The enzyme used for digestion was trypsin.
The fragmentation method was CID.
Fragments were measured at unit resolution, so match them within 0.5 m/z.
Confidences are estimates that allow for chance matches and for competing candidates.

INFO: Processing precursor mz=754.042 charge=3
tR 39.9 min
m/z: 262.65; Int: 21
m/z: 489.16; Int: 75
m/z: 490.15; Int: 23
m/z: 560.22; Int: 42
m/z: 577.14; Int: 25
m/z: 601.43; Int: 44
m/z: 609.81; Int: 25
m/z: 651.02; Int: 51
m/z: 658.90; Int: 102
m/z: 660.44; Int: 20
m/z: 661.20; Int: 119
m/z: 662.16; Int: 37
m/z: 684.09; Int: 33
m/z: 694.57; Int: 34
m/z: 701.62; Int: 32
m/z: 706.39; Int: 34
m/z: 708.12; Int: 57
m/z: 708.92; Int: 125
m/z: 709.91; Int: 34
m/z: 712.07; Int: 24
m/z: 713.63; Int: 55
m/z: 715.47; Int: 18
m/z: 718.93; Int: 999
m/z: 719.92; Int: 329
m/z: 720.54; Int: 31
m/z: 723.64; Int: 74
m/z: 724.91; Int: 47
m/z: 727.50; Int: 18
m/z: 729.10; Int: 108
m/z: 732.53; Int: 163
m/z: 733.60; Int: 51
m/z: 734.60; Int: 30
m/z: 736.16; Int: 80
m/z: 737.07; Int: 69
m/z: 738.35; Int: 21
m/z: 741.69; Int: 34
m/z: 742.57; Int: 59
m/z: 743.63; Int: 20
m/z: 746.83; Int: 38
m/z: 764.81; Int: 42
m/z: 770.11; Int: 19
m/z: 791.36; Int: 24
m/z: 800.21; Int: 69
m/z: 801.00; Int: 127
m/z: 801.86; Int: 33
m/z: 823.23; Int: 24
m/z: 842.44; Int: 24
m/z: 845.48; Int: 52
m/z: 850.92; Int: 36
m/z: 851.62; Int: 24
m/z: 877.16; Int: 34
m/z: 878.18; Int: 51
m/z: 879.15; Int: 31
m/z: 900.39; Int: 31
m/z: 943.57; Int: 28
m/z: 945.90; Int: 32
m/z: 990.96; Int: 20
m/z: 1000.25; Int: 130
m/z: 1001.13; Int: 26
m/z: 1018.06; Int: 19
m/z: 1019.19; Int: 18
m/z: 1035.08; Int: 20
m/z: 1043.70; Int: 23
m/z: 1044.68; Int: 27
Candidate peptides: {"[+57.0215]-AVAAGNSC[+57.0215]RQEDVIATANLSR": "50%", "AVAAGNSC[+57.0215]RQE[+57.0215]DVIATANLSR": "5%"}
These differ only in where the modification sits.
Neutral mass: 2259.104 Da
Labelled peaks for the leading candidate:
m/z: 262.65; Int: 21 ?
m/z: 489.16; Int: 75 y_4
m/z: 490.15; Int: 23 y_4 iso1
m/z: 560.22; Int: 42 y_5
m/z: 577.14; Int: 25 ?
m/z: 601.43; Int: 44 ?
m/z: 609.81; Int: 25 ?
m/z: 651.02; Int: 51 ?
m/z: 658.90; Int: 102 b_12(2+) or y_12(2+)
m/z: 660.44; Int: 20 ?
m/z: 661.20; Int: 119 y_6
m/z: 662.16; Int: 37 y_6 iso1
m/z: 684.09; Int: 33 ?
m/z: 694.57; Int: 34 ?
m/z: 701.62; Int: 32 ?
m/z: 706.39; Int: 34 ?
m/z: 708.12; Int: 57 ?
m/z: 708.92; Int: 125 ?
m/z: 709.91; Int: 34 ?
m/z: 712.07; Int: 24 ?
m/z: 713.63; Int: 55 ?
m/z: 715.47; Int: 18 ?
m/z: 718.93; Int: 999 ?
m/z: 719.92; Int: 329 ?
m/z: 720.54; Int: 31 ?
m/z: 723.64; Int: 74 ?
m/z: 724.91; Int: 47 ?
m/z: 727.50; Int: 18 ?
m/z: 729.10; Int: 108 ?
m/z: 732.53; Int: 163 y_7
m/z: 733.60; Int: 51 y_7 iso1
m/z: 734.60; Int: 30 ?
m/z: 736.16; Int: 80 ?
m/z: 737.07; Int: 69 ?
m/z: 738.35; Int: 21 ?
m/z: 741.69; Int: 34 ?
m/z: 742.57; Int: 59 ?
m/z: 743.63; Int: 20 ?
m/z: 746.83; Int: 38 ?
m/z: 764.81; Int: 42 b_14(2+)
m/z: 770.11; Int: 19 ?
m/z: 791.36; Int: 24 ?
m/z: 800.21; Int: 69 ?
m/z: 801.00; Int: 127 ?
m/z: 801.86; Int: 33 ?
m/z: 823.23; Int: 24 ?
m/z: 842.44; Int: 24 ?
m/z: 845.48; Int: 52 y_8
m/z: 850.92; Int: 36 b_16(2+)
m/z: 851.62; Int: 24 ?
m/z: 877.16; Int: 34 ?
m/z: 878.18; Int: 51 ?
m/z: 879.15; Int: 31 ?
m/z: 900.39; Int: 31 ?
m/z: 943.57; Int: 28 ?
m/z: 945.90; Int: 32 y_17(2+)
m/z: 990.96; Int: 20 ?
m/z: 1000.25; Int: 130 b_19(2+)
m/z: 1001.13; Int: 26 ?
m/z: 1018.06; Int: 19 ?
m/z: 1019.19; Int: 18 ?
m/z: 1035.08; Int: 20 ?
m/z: 1043.70; Int: 23 ?
m/z: 1044.68; Int: 27 ?